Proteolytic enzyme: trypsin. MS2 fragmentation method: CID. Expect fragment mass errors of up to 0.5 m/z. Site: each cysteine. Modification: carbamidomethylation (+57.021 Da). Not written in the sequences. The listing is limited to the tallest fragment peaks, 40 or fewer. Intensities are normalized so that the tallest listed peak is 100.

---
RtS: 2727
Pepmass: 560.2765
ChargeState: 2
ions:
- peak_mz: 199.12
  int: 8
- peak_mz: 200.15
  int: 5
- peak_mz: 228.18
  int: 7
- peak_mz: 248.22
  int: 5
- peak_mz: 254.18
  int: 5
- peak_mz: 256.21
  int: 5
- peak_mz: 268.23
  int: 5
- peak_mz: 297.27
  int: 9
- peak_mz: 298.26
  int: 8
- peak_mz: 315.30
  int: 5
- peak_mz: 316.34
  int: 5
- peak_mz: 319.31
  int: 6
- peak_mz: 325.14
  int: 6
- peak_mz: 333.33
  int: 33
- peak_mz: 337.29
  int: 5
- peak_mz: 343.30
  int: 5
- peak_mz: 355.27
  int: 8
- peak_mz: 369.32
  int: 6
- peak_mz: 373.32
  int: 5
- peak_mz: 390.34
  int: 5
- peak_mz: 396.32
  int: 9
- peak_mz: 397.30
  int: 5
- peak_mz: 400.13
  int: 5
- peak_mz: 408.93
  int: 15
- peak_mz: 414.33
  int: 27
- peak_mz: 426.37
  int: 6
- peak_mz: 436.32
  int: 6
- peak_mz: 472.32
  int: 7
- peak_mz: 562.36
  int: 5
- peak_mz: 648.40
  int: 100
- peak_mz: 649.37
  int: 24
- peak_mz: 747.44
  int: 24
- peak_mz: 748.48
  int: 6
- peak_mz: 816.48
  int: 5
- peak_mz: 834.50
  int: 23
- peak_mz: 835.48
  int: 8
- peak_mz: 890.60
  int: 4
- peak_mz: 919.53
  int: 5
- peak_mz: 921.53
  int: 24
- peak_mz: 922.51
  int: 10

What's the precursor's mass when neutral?
Computed: 1118.538 Da. Method: (m/z − 1.00728) × 2.

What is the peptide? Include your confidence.
TPSSVSPMGTR - 0.99

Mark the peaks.
y6 (648.40) | y3 (333.33) | y7 (747.44) | y6 M+1 (649.37) | y9 (921.53) | y8 (834.50) | y8-H2O++ (408.93) | y9 M+1 (922.51) | b4-H2O (355.27) | y8 M+1 (835.48) | b2 (199.12) | b5 (472.32) | y7 M+1 (748.48) | b4 (373.32) | y3-H2O (315.30) | b3-H2O (268.23)

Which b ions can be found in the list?
b2, b4 and b5.